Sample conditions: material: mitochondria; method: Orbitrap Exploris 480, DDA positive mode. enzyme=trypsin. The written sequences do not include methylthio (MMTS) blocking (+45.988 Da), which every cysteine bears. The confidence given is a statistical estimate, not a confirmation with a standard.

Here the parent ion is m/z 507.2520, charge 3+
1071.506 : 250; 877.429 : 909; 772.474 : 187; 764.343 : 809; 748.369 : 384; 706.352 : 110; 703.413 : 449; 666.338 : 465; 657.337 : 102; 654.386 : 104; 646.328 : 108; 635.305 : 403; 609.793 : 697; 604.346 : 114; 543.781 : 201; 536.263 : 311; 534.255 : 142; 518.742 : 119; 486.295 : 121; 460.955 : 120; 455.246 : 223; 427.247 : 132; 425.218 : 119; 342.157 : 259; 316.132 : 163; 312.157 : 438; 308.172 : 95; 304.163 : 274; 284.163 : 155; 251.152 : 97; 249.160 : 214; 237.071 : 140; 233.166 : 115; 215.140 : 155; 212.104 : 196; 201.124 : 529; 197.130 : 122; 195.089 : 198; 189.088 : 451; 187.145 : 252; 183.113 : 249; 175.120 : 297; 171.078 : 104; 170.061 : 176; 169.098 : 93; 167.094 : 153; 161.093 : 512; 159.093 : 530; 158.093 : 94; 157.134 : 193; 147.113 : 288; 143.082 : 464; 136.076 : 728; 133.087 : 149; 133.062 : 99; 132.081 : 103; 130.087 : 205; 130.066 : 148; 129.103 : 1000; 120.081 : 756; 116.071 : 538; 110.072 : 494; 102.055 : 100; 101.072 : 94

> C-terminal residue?
R (arginine).

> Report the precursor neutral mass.
1518.734 Da, which is the difference m/z − 1.00728 multiplied by 3.

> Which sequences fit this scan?
STLFGHLETTEER [very strong]

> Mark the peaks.
102.06 -> immonium E | 110.07 -> immonium H | 120.08 -> immonium F | 158.09 -> y1-17 | 161.09 -> a2 | 167.09 -> internal GH-28 | 171.08 -> b2-18 | 175.12 -> y1 | 187.15 -> internal TL-28 | 189.09 -> b2 | 195.09 -> internal GH | 197.13 -> internal TL-18 | 215.14 -> internal TL | 251.15 -> internal HL | 284.16 -> b3-18 | 304.16 -> y2 | 308.17 -> internal GHL | 342.16 -> internal FGH | 455.25 -> internal LFGH | 534.26 -> y4 | 536.26 -> y9^2+ | 609.79 -> y10^2+ | 635.31 -> y5 | 657.34 -> y11-18^2+ | 666.34 -> y11^2+ | 764.34 -> y6 | 877.43 -> y7 | 1071.51 -> y9

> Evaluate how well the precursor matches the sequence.
Computed m/z 507.2511, giving +1.8 ppm error.

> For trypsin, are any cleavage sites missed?
Missed sites: 0.